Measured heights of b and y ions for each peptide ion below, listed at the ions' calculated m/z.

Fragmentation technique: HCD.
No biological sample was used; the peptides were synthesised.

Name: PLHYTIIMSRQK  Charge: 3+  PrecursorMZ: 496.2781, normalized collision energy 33
147.113 | 9.0 = y1
211.144 | 6.0 = b2
256.137 | 1.0 = b4^2+
259.656 | 1.0 = y4^2+
275.171 | 1.0 = y2
306.661 | 12.0 = b5^2+
325.176 | 9.0 = y5^2+
348.203 | 14.0 = b3
363.203 | 3.0 = b6^2+
381.718 | 9.0 = y6^2+
431.272 | 3.0 = y3
438.260 | 2.0 = y7^2+
488.784 | 3.0 = y8^2+
511.266 | 7.0 = b4
518.305 | 44.0 = y4
570.316 | 12.0 = y9^2+
612.314 | 25.0 = b5
638.845 | 28.0 = y10^2+
649.345 | 100.0 = y5
695.387 | 7.0 = y11^2+
725.398 | 19.0 = b6
762.429 | 45.0 = y6
838.482 | 5.0 = b7
875.513 | 11.0 = y7
976.561 | 17.0 = y8
1139.624 | 10.0 = y9

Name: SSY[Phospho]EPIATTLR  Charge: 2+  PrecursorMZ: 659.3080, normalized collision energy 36
175.071 | 7.0 = b2
175.119 | 13.0 = y1
288.203 | 4.0 = y2
386.240 | 5.0 = y7^2+
389.251 | 6.0 = y3
418.101 | 16.0 = b3
490.298 | 12.0 = y4
547.144 | 6.0 = b4
561.336 | 30.0 = y5
674.420 | 10.0 = y6
771.472 | 100.0 = y7
900.515 | 16.0 = y8
1143.545 | 9.0 = y9

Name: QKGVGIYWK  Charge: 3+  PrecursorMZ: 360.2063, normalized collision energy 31
147.113 | 52.0 = y1
248.631 | 8.0 = y3^2+
314.182 | 10.0 = b3
333.192 | 100.0 = y2
413.251 | 2.0 = b4
470.272 | 13.0 = b5
496.255 | 98.0 = y3
609.340 | 5.0 = y4
666.361 | 12.0 = y5
822.451 | 4.0 = y7

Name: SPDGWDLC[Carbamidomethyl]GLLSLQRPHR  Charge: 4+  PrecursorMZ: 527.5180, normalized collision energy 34
175.119 | 22.0 = y1
185.092 | 3.0 = b2
300.119 | 3.0 = b3
347.199 | 3.0 = y5^2+
357.140 | 2.0 = b4
403.741 | 4.0 = y6^2+
409.231 | 7.0 = y3
446.247 | 4.0 = y11^3+
447.257 | 34.0 = y7^2+
503.799 | 59.0 = y8^2+
543.220 | 5.0 = b5
560.341 | 16.0 = y9^2+
588.852 | 100.0 = y10^2+
658.247 | 39.0 = b6
668.867 | 60.0 = y11^2+
725.409 | 3.0 = y12^2+
771.331 | 8.0 = b7
988.383 | 3.0 = b9

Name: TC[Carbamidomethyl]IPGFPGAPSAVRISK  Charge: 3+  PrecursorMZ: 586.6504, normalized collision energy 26
262.086 | 30.0 = b2
375.170 | 10.0 = b3
429.264 | 5.0 = y8^2+
541.819 | 12.0 = y11^2+
615.354 | 3.0 = y12^2+
643.864 | 3.0 = y13^2+
676.312 | 2.0 = b6
692.391 | 100.0 = y14^2+
748.933 | 19.0 = y15^2+
857.520 | 8.0 = y8
1082.632 | 5.0 = y11

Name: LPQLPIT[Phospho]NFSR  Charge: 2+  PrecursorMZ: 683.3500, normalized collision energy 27
175.119 | 2.0 = y1
211.144 | 9.0 = b2
262.151 | 4.0 = y2
339.203 | 61.0 = b3
409.219 | 4.0 = y3
452.287 | 55.0 = b4
457.710 | 12.0 = y7^2+
514.252 | 3.0 = y8^2+
523.262 | 11.0 = y4
549.340 | 2.0 = b5
626.808 | 100.0 = y10^2+
662.424 | 3.0 = b6
704.276 | 4.0 = y5
914.413 | 100.0 = y7
1027.497 | 25.0 = y8
1155.556 | 2.0 = y9
1252.609 | 2.0 = y10

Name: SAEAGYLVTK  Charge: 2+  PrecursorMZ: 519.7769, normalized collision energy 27
147.113 | 6.0 = y1
159.076 | 86.0 = b2
248.160 | 27.0 = y2
288.119 | 41.0 = b3
340.703 | 4.0 = y6^2+
347.229 | 18.0 = y3
359.156 | 12.0 = b4
376.221 | 2.0 = y7^2+
416.178 | 2.0 = b5
440.742 | 6.0 = y8^2+
460.313 | 27.0 = y4
476.261 | 4.0 = y9^2+
579.241 | 2.0 = b6
623.376 | 11.0 = y5
680.398 | 80.0 = y6
692.325 | 2.0 = b7
751.435 | 100.0 = y7
880.477 | 91.0 = y8
951.515 | 4.0 = y9